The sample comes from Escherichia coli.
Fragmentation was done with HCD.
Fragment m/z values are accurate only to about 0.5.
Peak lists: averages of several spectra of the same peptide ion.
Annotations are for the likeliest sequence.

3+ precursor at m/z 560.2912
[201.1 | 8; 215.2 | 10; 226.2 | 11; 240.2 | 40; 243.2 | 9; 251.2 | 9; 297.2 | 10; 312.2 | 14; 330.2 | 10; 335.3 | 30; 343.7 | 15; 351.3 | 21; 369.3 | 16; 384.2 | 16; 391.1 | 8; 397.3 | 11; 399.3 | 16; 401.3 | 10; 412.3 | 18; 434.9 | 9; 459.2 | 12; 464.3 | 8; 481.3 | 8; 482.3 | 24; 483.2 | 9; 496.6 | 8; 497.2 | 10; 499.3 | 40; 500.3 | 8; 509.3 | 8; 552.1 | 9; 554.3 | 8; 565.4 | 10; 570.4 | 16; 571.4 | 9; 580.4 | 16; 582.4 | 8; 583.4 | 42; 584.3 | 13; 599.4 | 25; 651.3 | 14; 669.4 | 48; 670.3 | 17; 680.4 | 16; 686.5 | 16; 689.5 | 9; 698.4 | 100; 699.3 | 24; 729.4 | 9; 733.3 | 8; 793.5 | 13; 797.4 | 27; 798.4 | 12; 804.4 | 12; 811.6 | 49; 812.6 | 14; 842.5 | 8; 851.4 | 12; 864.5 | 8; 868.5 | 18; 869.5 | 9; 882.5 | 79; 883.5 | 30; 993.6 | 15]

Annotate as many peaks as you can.
698.4 → y6
882.5 → y8
811.6 → y7
669.4 → b7
583.4 → y5
499.3 → b5
883.5 → y8 13C
335.3 → b7++
797.4 → b8
599.4 → b12++
699.3 → y6 13C
482.3 → y4
868.5 → b9
670.3 → b7 13C
384.2 → b4
680.4 → y6-H2O
570.4 → a6
399.3 → b8++
993.6 → y9-NH3
651.3 → b7-H2O
812.6 → y7 13C
584.3 → y5 13C
793.5 → y7-H2O
798.4 → b8 13C
565.4 → y5-H2O
869.5 → b9 13C
434.9 → b9++
483.2 → y4 13C
481.3 → b5-H2O
554.3 → precursor-H2O+++
464.3 → y4-H2O
500.3 → b5 13C

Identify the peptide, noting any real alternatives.
SPQADVAQALDTL[Label:13C(6)]ESK, probability 99%

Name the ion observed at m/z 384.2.
m/z 384.2: b4, the first 4 residues (SPQA), charge 1+.

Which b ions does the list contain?
b4, b5, b7, b8, b9 and b12.

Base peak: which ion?
At m/z 698.4: y6, corresponding to the last 6 residues (DTLESK), charge 1+.